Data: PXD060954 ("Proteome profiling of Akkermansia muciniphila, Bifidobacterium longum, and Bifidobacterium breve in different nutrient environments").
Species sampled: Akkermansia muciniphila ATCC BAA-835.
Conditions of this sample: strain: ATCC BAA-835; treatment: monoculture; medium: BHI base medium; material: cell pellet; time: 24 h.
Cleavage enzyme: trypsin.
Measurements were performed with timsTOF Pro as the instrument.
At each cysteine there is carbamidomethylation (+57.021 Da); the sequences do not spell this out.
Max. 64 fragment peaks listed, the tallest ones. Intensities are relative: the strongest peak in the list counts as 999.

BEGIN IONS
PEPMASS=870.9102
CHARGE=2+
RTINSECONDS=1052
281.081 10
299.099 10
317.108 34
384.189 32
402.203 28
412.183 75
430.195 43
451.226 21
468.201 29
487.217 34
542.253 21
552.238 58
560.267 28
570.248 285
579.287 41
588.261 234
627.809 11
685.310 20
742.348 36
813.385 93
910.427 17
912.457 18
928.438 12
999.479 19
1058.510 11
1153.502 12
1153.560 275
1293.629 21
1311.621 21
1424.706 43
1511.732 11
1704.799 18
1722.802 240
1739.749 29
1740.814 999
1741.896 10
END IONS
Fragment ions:
* 451.23 = y3+ +FER
* 579.29 = y4+ +Q
* 813.39 = y6+ +AY
* 912.46 = y7+ +V
* 1153.56 = y10+ +PGS
* 627.81 = y11++ +T
* 1311.62 = y12+ +G
* 1424.71 = y13+ +I
* 1511.73 = y14+ +S
* 317.11 = b4+
* 430.20 = b5+ +I
* 487.22 = b6+ +G
* 588.26 = b7+ +T
* 685.31 = b8+ +P
* 742.35 = b9+ +G
* 928.44 = b11+ +SV
* 999.48 = b12+ +A
* 1293.63 = y12-H2O+
* 299.10 = b4-H2O+
* 412.18 = b5-H2O+
* 570.25 = b7-H2O+
* 910.43 = b11-H2O+
* 560.27 = a7+
* 1740.81 = precursor+
Putative IDs:
- N(deam)GGSIGTPGSVAYQFER (very high, 98%)
Formula: C75H113N21O27
Share of listed intensity explained: 83%
Backbone bonds with an ion: 12 of 16
Neutral mass: 1739.806 Da
Residues the ladder does not order: N1-G3, F15-R17